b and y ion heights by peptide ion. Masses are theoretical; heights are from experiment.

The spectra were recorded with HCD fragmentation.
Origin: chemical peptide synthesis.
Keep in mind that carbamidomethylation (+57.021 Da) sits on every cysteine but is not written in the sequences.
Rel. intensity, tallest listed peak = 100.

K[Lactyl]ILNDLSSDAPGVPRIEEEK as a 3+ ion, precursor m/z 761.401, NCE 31
147.113	35	y1
203.103	8	y3++
276.155	23	y2
314.207	100	b2
405.198	7	y3
427.292	29	b3
428.742	1	b7++
450.743	7	y7++
472.258	2	b8++
500.277	1	y8++
528.788	1	y9++
534.241	5	y4
541.334	9	b4
565.290	1	b10++
577.314	40	y10++
612.833	39	y11++
642.328	1	b12++
647.325	10	y5
656.361	25	b5
670.346	8	y12++
713.862	23	y13++
757.378	38	y14++
803.426	1	y6
813.920	30	y15++
856.477	1	b7
871.434	38	y16++
900.479	53	y7
928.455	37	y17++
984.997	77	y18++
1004.023	1	b18++
1041.539	10	y19++
1056.568	8	y9
1058.536	6	b9
1068.545	3	b19++
1129.573	1	b10
1153.621	58	y10
1224.658	29	y11
1339.685	6	y12
1382.716	1	b13
1426.717	11	y13
1513.749	14	y14
1741.860	1	y16

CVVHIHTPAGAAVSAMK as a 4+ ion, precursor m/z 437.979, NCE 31
147.113	51	y1
218.615	2	y4++
260.106	19	b2
268.149	7	y5++
278.153	18	y2
305.163	1	b5++
315.497	1	b8+++
339.186	3	y7++
349.190	11	y3
359.175	5	b3
373.692	5	b6++
424.216	21	b7++
436.222	100	y4
438.564	5	b13+++
464.247	6	y14+++
472.742	2	b8++
496.234	11	b4
508.261	10	b9++
535.291	45	y5
536.771	55	b10++
572.290	64	b11++
606.328	14	y6
607.809	31	b12++
657.343	10	b13++
677.365	2	y7
734.387	3	y8
746.377	6	b6
847.424	15	b7
1072.536	1	b10

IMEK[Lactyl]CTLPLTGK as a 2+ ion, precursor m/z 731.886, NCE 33
147.113	6	y1
204.134	18	y2
245.132	17	b2
305.182	27	y3
374.174	6	b3
418.266	5	y4
515.319	100	y5
574.291	4	b4
628.403	13	y6
729.451	17	y7